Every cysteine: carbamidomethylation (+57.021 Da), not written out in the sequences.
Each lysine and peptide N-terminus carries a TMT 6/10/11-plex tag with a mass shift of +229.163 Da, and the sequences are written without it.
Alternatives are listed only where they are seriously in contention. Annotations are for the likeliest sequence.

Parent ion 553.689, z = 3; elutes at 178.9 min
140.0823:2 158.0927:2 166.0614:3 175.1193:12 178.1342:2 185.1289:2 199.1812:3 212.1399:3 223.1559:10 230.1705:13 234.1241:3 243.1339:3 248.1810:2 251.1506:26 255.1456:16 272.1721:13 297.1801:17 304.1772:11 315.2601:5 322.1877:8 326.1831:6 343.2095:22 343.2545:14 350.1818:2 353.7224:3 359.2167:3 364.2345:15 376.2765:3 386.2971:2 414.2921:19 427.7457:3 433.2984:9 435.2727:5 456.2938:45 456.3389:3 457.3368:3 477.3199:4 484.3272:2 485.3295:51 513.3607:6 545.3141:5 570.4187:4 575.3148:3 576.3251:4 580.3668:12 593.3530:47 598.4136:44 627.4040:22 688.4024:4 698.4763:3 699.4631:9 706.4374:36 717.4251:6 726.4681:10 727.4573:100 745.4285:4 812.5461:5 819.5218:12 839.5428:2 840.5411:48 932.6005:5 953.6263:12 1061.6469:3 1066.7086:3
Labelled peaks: 175.1193 -> y1+ +R, 272.1721 -> y2+ +P, 343.2095 -> y3+ +A, 456.2938 -> y4+ +L, 593.3530 -> y5+ +H, 297.1801 -> y5++, 706.4374 -> y6+ +L, 353.7224 -> y6++, 819.5218 -> y7+ +I, 932.6005 -> y8+ +L, 1061.6469 -> y9+ +E, 343.2545 -> b1+ +L, 414.2921 -> b2+ +A, 485.3295 -> b3+ +A, 598.4136 -> b4+ +L, 727.4573 -> b5+ +E, 840.5411 -> b6+ +L, 953.6263 -> b7+ +I, 1066.7086 -> b8+ +L, 158.0927 -> y1-NH3+, 255.1456 -> y2-NH3+, 326.1831 -> y3-NH3+, 576.3251 -> y5-NH3+, 315.2601 -> a1+, 386.2971 -> a2+, 457.3368 -> a3+, 570.4187 -> a4+, 699.4631 -> a5+, 812.5461 -> a6+, 185.1289 -> internal AL, 223.1559 -> internal LH-CO, 243.1339 -> internal LE, 251.1506 -> internal LH, 322.1877 -> internal HLA, 364.2345 -> internal ILH, 435.2727 -> internal LHLA, 477.3199 -> internal LILH, 230.1705 -> intact tag
Putative peptide: LAALELILHLAPR 99%
Calculated mass: 1658.0446 Da
Matched intensity: 83%
Taxon: Homo sapiens
Neutral mass: 1658.045 Da
Order not fixed by the main ion series: none

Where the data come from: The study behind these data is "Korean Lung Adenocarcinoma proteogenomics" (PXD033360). The biological source of the sample is Homo sapiens. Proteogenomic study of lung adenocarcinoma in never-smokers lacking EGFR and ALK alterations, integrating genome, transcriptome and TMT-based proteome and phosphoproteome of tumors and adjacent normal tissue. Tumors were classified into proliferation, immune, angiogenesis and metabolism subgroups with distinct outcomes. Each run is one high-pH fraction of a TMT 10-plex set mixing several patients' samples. Recorded for this sample: material: lung tissue; clinical group: never-smoker lung adenocarcinoma without EGFR or ALK alteration; extract: tryptic peptides, high-pH reversed-phase fraction, global proteome; fraction: 17. Protease: trypsin. For these measurements the instrument was Q Exactive and fragmentation was done by HCD.